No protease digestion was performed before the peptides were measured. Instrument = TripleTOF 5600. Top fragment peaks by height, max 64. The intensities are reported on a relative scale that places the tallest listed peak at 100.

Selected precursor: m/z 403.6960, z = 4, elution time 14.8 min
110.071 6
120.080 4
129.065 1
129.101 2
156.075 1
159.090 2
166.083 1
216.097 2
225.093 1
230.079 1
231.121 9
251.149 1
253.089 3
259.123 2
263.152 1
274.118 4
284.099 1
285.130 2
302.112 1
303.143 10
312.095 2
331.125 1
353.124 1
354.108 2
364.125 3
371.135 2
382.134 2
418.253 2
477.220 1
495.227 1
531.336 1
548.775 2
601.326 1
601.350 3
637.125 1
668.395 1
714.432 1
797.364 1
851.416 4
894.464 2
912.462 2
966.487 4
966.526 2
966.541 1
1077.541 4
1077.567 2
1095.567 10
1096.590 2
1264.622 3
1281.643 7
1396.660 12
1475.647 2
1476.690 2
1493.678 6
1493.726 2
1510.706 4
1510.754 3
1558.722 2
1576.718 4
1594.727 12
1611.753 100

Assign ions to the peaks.
166.083,y1 +F
303.143,y2 +H
601.350,y5 +AVK
714.432,y6 +L
966.526,y8 +DH
1095.567,y9 +E
1281.643,y10 +W
1396.660,y11 +D
1510.706,y12 +N
216.097,b2 +TN
331.125,b3 +D
285.130,y2-H2O
1077.541,y9-H2O
1264.622,y10-NH3
1493.678,y12-NH3
1611.753,precursor
364.125,internal EDH-H2O
382.134,internal EDH
495.227,internal EDHL
110.071,immonium H
120.080,immonium F
159.090,immonium W

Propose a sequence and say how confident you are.
TNDWEDHLAVKHF [firm]

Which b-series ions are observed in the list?
b2 and b3.

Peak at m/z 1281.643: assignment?
That peak, m/z 1281.643, is y10: the last 10 residues (WEDHLAVKHF), charge 1+.

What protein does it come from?
Heat shock protein HSP 90-alpha A2 (HSP90AA2P, Q14568), residues 316 to 328; the same sequence is also encoded elsewhere (other genes: 2).

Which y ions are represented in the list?
y1, y2, y5, y6, y8, y9, y10, y11 and y12.